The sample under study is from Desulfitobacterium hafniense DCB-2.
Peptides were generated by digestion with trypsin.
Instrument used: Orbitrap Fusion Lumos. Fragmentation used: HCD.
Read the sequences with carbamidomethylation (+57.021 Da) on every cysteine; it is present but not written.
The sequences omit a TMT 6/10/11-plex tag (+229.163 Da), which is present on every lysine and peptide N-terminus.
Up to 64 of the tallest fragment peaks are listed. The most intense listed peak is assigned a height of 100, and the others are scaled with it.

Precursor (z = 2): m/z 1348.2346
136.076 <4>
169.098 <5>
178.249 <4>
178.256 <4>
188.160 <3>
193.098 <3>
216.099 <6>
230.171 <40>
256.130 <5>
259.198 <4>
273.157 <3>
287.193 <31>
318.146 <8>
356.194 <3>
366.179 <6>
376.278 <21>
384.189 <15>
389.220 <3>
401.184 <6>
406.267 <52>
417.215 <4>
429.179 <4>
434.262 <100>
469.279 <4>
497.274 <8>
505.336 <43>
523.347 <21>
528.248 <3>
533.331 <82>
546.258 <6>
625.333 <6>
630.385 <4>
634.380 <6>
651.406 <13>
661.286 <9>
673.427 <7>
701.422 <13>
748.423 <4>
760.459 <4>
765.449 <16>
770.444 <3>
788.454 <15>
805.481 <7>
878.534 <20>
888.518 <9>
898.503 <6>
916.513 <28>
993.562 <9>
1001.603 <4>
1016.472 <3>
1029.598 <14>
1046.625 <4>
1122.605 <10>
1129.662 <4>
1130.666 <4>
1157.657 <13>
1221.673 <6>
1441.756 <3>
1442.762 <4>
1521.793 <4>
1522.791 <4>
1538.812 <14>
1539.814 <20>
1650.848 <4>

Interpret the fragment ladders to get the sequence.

Precursor: m/z 1348.2346; charge: 2+; neutral mass: 2694.455 Da.

y series | from C-terminus | start H2O + H+ (19.018):
y1 376.278: +357.260 = K(+229.16)
y2 523.347: +147.069 = F
y3 651.406: +128.059 = Q
y4 765.449: +114.043 = N
y5 878.534: +113.085 = L/I
y6 993.562: +115.028 = D
y7 1122.605: +129.043 = E
y8 1221.673: +99.068 = V
y10 1441.756: +220.083 = a gap, perhaps G + Y
y11 1538.812: +97.056 = P
Whole peptide (MH+) minus the last y ion: 1156.65 = residues left unassigned

The b ions, taken from the N-terminus, build up from a proton (1.007):
b1 287.193: +286.186 = G with the terminal +229.16
b2 434.262: +147.069 = F
b3 533.331: +99.069 = V
b4 630.385: +97.054 = P
b5 701.422: +71.037 = A
b6 788.454: +87.032 = S
b7 916.513: +128.059 = Q
b8 1029.598: +113.085 = L/I
b9 1157.657: +128.059 = Q

So far the sequence reads GFVPASQLQP[gap 220.083]VEDLNQFK, with masses in place of the unread parts. L stands for leucine or isoleucine, which have the same mass.

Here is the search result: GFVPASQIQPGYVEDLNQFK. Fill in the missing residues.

The gap of 220.083 is GY, calculated 220.085.
Peptide mass: 2694.442 Da (calculated).

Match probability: 0.99
Assignments:
immonium Y	136.076
internal PA	169.098
internal SQ	216.099
whole tag	230.171
internal PAS	256.130
a1	259.198
b1	287.193
internal PGY	318.146
internal LNQ	356.194
y1	376.278
internal PASQ	384.189
a2	406.267
internal PGYV	417.215
b2	434.262
internal PASQI	497.274
a3	505.336
y2	523.347
b3	533.331
internal PGYVE	546.258
internal PASQIQ	625.333
b4	630.385
y3-17	634.380
y3	651.406
internal PGYVED	661.286
a5	673.427
b5	701.422
y4-17	748.423
a6	760.459
y4	765.449
b6-18	770.444
b6	788.454
y5	878.534
a7	888.518
b7-18	898.503
b7	916.513
y6	993.562
a8	1001.603
b8	1029.598
y7	1122.605
a9	1129.662
a9 M+1	1130.666
b9	1157.657
y8	1221.673
y10	1441.756
y10 M+1	1442.762
y11-17	1521.793
y11-17 M+1	1522.791
y11	1538.812
y11 M+1	1539.814